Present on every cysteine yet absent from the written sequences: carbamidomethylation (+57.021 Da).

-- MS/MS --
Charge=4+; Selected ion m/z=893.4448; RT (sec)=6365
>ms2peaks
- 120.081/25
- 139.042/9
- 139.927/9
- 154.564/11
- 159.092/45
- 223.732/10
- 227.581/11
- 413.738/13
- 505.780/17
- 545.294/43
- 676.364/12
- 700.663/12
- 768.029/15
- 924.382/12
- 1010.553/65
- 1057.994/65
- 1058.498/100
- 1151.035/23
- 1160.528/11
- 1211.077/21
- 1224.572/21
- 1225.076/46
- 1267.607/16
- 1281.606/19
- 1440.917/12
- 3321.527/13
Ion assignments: 545.294 -> y5, 413.738 -> y8^2+ +PAL, 1010.553 -> y10 +PS, 505.780 -> y10^2+, 676.364 -> b11^2+, 1057.994 -> b18^2+, 1151.035 -> b19^2+ +W, 1224.572 -> b20^2+ +F, 120.081 -> imm(F), 159.092 -> imm(W), 1058.498 -> b18^2+ isotope, 1225.076 -> b20^2+ isotope
Assignment: YRLRADSLTQFGGYENQDWFIPSPALPVSDK [0.60]
Observed mass: 3569.750 Da

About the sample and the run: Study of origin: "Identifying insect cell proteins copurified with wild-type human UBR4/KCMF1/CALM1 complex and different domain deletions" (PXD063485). Origin (species): Trichoplusia ni. The sample: strain: High Five cells; material: purified recombinant human UBR4/KCMF1/CALM1 complex with copurified insect proteins; extract: HisTrap affinity and size-exclusion purification. The peptides come from proteins digested with trypsin. Instrument: Orbitrap Exploris 480; fragmentation: HCD.